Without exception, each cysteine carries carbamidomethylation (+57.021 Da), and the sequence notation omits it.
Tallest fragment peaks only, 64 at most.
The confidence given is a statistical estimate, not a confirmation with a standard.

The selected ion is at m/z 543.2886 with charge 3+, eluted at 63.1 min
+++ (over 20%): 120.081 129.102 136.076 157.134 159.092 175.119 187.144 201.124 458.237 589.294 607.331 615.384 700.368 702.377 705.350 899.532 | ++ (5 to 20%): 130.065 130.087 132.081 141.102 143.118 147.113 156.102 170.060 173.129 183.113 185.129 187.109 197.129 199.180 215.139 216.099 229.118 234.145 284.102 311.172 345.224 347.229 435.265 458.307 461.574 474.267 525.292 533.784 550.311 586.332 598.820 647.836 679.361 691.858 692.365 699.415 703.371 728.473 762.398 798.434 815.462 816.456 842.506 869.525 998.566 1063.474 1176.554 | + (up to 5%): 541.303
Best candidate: DIWNTEGILKPADR - very high
Modified residues: none
Elemental formula: C72H114N20O23
Mass error: +4.5 ppm
Explained intensity: 36%
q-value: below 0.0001
Protein: Ankyrin-3 (ANK3, Q12955)
Protein positions: 3444-3457
Organism: Homo sapiens
Order not shown by the fragments: D1-I2, G7-I8, P11-D13
Peak annotations: 159.092 imm W; 175.119 y1; 201.124 a2; 229.118 b2; 435.265 y8++; 458.237 y4; 541.303 y10-H2O++; 550.311 y10++; 586.332 y5; 598.820 y11-NH3++; 607.331 y11++; 691.858 y12-NH3++; 692.365 y12-NH3++ 13C; 699.415 y6; 700.368 y12++; 869.525 y8; 998.566 y9

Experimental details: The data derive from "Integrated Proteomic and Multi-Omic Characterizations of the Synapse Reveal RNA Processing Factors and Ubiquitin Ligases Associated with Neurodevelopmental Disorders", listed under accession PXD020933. Species in the dataset: Homo sapiens and Mus musculus. Conditions of this sample: strain: hiPSC-derived induced neurons; material: induced neurons; time: 3 weeks; extract: postsynaptic density fraction. The peptides result from digestion with trypsin. MS/MS on Q Exactive, fragmentation by HCD.